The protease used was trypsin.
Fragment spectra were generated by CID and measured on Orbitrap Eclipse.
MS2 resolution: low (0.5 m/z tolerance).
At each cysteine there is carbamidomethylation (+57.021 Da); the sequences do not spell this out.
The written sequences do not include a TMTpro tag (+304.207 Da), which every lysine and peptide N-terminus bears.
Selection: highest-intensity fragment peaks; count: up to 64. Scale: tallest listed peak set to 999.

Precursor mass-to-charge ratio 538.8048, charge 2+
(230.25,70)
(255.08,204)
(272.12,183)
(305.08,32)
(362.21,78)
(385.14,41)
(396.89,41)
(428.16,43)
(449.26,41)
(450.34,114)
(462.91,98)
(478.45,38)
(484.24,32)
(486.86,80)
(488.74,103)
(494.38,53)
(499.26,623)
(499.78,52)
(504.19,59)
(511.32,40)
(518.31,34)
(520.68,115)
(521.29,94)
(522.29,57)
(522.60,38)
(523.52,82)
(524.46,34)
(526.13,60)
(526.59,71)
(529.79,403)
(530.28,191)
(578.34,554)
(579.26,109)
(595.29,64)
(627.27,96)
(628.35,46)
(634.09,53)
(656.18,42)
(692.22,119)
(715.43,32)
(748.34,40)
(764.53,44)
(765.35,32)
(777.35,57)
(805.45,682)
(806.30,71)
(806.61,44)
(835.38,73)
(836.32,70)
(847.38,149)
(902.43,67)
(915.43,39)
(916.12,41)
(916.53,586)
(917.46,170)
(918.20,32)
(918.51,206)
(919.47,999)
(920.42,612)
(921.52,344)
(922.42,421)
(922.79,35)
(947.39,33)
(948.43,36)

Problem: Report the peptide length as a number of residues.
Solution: 7 residues.

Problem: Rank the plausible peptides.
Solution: GSENIPR
Conf.: very strong

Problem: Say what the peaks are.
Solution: 255.08 (y(2)-NH3+), 272.12 (y(2)+), 362.21 (b(1)+), 385.14 (y(3)+), 449.26 (b(2)+), 499.26 (y(4)+), 529.79 (prec-H2O++), 578.34 (b(3)+), 579.26 (b(3)+ 13C), 692.22 (b(4)+), 715.43 (y(6)+), 805.45 (b(5)+), 806.30 (b(5)+ 13C), 902.43 (b(6)+)

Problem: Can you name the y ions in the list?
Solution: y2, y3, y4 and y6.

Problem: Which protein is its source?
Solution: 1-acyl-sn-glycerol-3-phosphate acyltransferase (KY5_0900, A0A291Q331), residues 28 to 34.

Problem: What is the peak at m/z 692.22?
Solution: Peak m/z 692.22 -> b(4)+: the first 4 residues (GSEN), charge 1+.